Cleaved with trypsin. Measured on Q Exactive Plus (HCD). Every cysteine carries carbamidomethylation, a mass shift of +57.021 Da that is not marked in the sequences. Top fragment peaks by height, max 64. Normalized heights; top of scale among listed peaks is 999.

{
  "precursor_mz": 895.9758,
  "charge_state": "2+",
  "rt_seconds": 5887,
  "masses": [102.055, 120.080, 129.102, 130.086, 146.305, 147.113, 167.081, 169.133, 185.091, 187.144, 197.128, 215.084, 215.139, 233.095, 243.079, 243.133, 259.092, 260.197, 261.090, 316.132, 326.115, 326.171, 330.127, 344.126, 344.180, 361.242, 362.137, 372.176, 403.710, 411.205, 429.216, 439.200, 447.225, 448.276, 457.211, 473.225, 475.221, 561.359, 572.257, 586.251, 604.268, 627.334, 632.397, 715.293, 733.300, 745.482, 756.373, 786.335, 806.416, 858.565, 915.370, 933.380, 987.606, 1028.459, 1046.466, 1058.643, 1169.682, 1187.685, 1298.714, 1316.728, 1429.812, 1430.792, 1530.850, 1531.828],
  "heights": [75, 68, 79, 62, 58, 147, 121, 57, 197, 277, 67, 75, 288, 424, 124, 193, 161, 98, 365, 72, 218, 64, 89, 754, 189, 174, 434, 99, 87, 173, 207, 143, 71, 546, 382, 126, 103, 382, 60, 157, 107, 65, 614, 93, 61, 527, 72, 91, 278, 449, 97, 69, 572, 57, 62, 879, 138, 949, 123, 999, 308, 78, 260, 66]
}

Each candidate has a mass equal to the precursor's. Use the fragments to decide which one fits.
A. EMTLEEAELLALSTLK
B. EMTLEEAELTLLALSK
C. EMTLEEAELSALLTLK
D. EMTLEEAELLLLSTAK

A: EMTLEEAELLALSTLK. Per candidate, the matched b and y ions number 21 for A, 16 for B, 18 for C and 17 for D.

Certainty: firm, 99%
Annotation:
102.055  a1
129.102  y1-H2O
130.086  y1-NH3
147.113  y1
187.144  internal TL-CO
197.128  internal TL-H2O
215.139  internal TL
233.095  a2
243.079  b2-H2O
243.133  internal LE
259.092  internal EE
260.197  y2
261.090  b2
326.171  internal TLE-H2O
330.127  internal EEA
344.126  b3-H2O
344.180  internal TLE
361.242  y3
362.137  b3
372.176  internal LEE
447.225  a4
448.276  y4
457.211  b4-H2O
473.225  internal TLEE
475.221  b4
561.359  y5
586.251  b5-H2O
604.268  b5
632.397  y6
715.293  b6-H2O
733.300  b6
745.482  y7
786.335  b7-H2O
858.565  y8
915.370  b8-H2O
933.380  b8
987.606  y9
1028.459  b9-H2O
1046.466  b9
1058.643  y10
1169.682  y11-H2O
1187.685  y11
1298.714  y12-H2O
1316.728  y12
1429.812  y13
1530.850  y14